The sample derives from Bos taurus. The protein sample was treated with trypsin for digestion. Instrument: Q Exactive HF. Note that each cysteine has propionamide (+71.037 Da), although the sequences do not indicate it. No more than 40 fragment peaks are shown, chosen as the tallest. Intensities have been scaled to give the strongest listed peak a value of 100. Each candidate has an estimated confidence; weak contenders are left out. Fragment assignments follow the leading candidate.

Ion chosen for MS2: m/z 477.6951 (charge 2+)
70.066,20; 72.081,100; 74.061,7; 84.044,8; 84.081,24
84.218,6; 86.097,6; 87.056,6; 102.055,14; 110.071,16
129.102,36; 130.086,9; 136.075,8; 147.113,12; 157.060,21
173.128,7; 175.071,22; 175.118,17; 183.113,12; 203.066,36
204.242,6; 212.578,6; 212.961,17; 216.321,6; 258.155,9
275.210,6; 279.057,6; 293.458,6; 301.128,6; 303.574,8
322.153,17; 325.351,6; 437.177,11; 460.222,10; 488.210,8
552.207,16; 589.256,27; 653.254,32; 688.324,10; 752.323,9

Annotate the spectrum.
* 175.118 = y1
* 322.153 = y2
* 437.177 = y3
* 552.207 = y4
* 653.254 = y5
* 752.323 = y6
* 203.066 = b2
* 258.155 = y2-CH4SO
* 488.210 = y4-CH4SO
* 589.256 = y5-CH4SO
* 688.324 = y6-CH4SO
* 175.071 = a2
* 72.081 = imm(V)
* 74.061 = imm(T)

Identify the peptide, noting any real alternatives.
SDVTDDM(ox)R
Certainty: high

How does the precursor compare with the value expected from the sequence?
The computed m/z is 477.6953; the error is therefore -0.4 ppm.

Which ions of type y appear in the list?
y1, y2, y3, y4, y5 and y6.